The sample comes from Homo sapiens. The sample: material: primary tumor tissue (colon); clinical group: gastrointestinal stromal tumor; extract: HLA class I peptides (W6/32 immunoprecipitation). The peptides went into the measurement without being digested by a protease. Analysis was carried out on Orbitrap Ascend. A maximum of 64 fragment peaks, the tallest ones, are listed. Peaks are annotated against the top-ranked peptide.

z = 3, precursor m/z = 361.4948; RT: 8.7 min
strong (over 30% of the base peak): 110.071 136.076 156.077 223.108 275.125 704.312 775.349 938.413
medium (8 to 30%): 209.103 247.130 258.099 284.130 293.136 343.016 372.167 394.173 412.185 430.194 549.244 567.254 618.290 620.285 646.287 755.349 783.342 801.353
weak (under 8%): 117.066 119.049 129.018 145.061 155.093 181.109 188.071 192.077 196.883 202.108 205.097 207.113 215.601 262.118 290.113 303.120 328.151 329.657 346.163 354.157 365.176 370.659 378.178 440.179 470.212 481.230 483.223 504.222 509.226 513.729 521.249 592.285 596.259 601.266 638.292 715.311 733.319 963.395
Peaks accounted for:
ion	m/z
y1 +H	156.077
y2 +H	293.136
y3 +H	430.194
y3²⁺	215.601
y4 +H	567.254
y4²⁺	284.130
y5 +H	704.312
y6 +A	775.349
y7 +Y	938.413
b2 +GS	145.061
y2-H2O	275.125
y3-H2O	412.185
y4-H2O	549.244
y8-H2O²⁺	504.222
b3-H2O	290.113
a2	117.066
AH-CO internal	181.109
AH internal	209.103
AHH internal	346.163
YAH internal	372.167
AHHH internal	483.223
YAHH internal	509.226
imm(H)	110.071
imm(Y)	136.076
Top hit: GSYAHHHHH (prob. 99%)
Mods: none
Calculated monoisotopic mass: 1081.4591 Da
Precursor mass error: +3.2 ppm
Backbone bonds with an ion: 7 of 8
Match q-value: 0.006
Protein match: Heart- and neural crest derivatives-expressed protein 1 (HAND1, O96004)
Protein's organism: Homo sapiens
Residues whose order the peaks leave open: G1-S2